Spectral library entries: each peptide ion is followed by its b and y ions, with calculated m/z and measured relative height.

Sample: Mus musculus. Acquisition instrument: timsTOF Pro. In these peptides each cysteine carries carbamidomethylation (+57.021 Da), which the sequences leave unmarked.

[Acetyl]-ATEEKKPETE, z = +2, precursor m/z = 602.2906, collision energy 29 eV
(344.145 m/z, 17) "b3"
(378.151 m/z, 46) "y3"
(473.188 m/z, 29) "b4"
(475.203 m/z, 53) "y4"
(603.298 m/z, 100) "y5"
(729.378 m/z, 39) "b6"
(731.393 m/z, 37) "y6"
(860.436 m/z, 40) "y7"
(955.473 m/z, 45) "b8"
(989.479 m/z, 33) "y8"

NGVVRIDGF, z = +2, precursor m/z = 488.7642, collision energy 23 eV
(338.135 m/z, 40) "y3"
(526.310 m/z, 5) "b5"
(607.320 m/z, 39) "y5"
(639.394 m/z, 29) "b6"
(706.388 m/z, 100) "y6"
(754.421 m/z, 26) "b7"
(805.457 m/z, 54) "y7"
(811.442 m/z, 15) "b8"
(862.478 m/z, 23) "y8"

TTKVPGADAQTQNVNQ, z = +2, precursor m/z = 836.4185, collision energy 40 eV
(331.198 m/z, 67) "b3"
(360.188 m/z, 59) "y3"
(430.266 m/z, 100) "b4"
(474.231 m/z, 24) "y4"
(527.319 m/z, 87) "b5"
(584.340 m/z, 33) "b6"
(602.289 m/z, 63) "y5"
(655.377 m/z, 58) "b7"
(703.337 m/z, 60) "y6"
(770.404 m/z, 36) "b8"
(831.396 m/z, 32) "y7"
(841.441 m/z, 48) "b9"
(902.433 m/z, 21) "y8"
(969.500 m/z, 51) "b10"
(1017.460 m/z, 55) "y9"
(1070.548 m/z, 21) "b11"

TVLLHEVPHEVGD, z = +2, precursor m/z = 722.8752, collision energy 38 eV
(314.207 m/z, 32) "b3"
(419.177 m/z, 23) "y4"
(427.292 m/z, 57) "b4"
(556.236 m/z, 71) "y5"
(564.350 m/z, 45) "b5"
(653.289 m/z, 100) "y6"
(693.393 m/z, 49) "b6"
(752.357 m/z, 22) "y7"
(792.461 m/z, 75) "b7"
(881.400 m/z, 5) "y8"
(889.514 m/z, 21) "b8"
(1018.459 m/z, 25) "y9"
(1026.573 m/z, 19) "b9"

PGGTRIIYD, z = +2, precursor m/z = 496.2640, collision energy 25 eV
(297.108 m/z, 61) "y2"
(410.192 m/z, 41) "y3"
(469.252 m/z, 46) "b5"
(523.276 m/z, 31) "y4"
(582.336 m/z, 31) "b6"
(679.377 m/z, 19) "y5"
(695.420 m/z, 100) "b7"
(780.425 m/z, 23) "y6"
(837.446 m/z, 36) "y7"
(858.483 m/z, 31) "b8"
(894.468 m/z, 45) "y8"

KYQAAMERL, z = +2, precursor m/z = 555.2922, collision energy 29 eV
(417.246 m/z, 37) "y3"
(420.224 m/z, 96) "b3"
(548.286 m/z, 71) "y4"
(562.298 m/z, 54) "b5"
(619.323 m/z, 57) "y5"
(690.360 m/z, 100) "y6"
(693.339 m/z, 13) "b6"
(818.419 m/z, 96) "y7"
(981.482 m/z, 78) "y8"

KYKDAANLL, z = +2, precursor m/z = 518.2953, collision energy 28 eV
(420.261 m/z, 35) "b3"
(501.303 m/z, 66) "y5"
(535.287 m/z, 74) "b4"
(606.325 m/z, 41) "b5"
(677.362 m/z, 52) "b6"
(744.425 m/z, 100) "y7"
(791.405 m/z, 70) "b7"
(904.489 m/z, 74) "b8"
(907.488 m/z, 99) "y8"

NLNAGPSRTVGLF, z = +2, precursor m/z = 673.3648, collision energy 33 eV
(342.177 m/z, 100) "b3"
(413.214 m/z, 65) "b4"
(435.260 m/z, 63) "y4"
(470.236 m/z, 11) "b5"
(692.409 m/z, 84) "y6"
(810.422 m/z, 59) "b8"
(876.494 m/z, 83) "y8"
(933.515 m/z, 92) "y9"
(1004.552 m/z, 40) "y10"
(1010.538 m/z, 22) "b10"
(1067.559 m/z, 44) "b11"

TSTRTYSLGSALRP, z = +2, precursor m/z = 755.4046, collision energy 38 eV
(446.236 m/z, 92) "b4"
(543.325 m/z, 100) "y5"
(600.346 m/z, 74) "y6"
(710.347 m/z, 85) "b6"
(713.430 m/z, 57) "y7"
(797.379 m/z, 23) "b7"
(800.462 m/z, 45) "y8"
(910.463 m/z, 94) "b8"
(963.526 m/z, 40) "y9"
(1064.573 m/z, 51) "y10"

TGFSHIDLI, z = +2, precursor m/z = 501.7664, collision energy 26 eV
(306.145 m/z, 5) "b3"
(360.213 m/z, 5) "y3"
(393.177 m/z, 5) "b4"
(473.297 m/z, 7) "y4"
(530.236 m/z, 11) "b5"
(610.356 m/z, 12) "y5"
(643.320 m/z, 23) "b6"
(697.388 m/z, 18) "y6"
(758.347 m/z, 100) "b7"
(844.456 m/z, 29) "y7"
(871.431 m/z, 61) "b8"
(901.478 m/z, 21) "y8"

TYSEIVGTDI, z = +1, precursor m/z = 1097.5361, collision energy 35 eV
(504.266 m/z, 70) "y5"
(594.277 m/z, 60) "b5"
(617.350 m/z, 50) "y6"
(693.345 m/z, 28) "b6"
(750.367 m/z, 100) "b7"
(833.425 m/z, 31) "y8"
(851.415 m/z, 56) "b8"
(966.441 m/z, 9) "b9"

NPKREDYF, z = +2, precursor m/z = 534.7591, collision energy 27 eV
(329.150 m/z, 83) "y2"
(340.198 m/z, 22) "b3"
(496.299 m/z, 23) "b4"
(573.219 m/z, 38) "y4"
(625.342 m/z, 29) "b5"
(729.320 m/z, 77) "y5"
(740.369 m/z, 61) "b6"
(857.415 m/z, 100) "y6"
(903.432 m/z, 61) "b7"
(954.468 m/z, 98) "y7"

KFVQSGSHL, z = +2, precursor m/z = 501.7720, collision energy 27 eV
(356.193 m/z, 21) "y3"
(375.239 m/z, 39) "b3"
(413.214 m/z, 62) "y4"
(500.246 m/z, 62) "y5"
(503.298 m/z, 48) "b4"
(628.305 m/z, 77) "y6"
(727.373 m/z, 100) "y7"
(734.383 m/z, 39) "b7"
(871.442 m/z, 41) "b8"
(874.442 m/z, 72) "y8"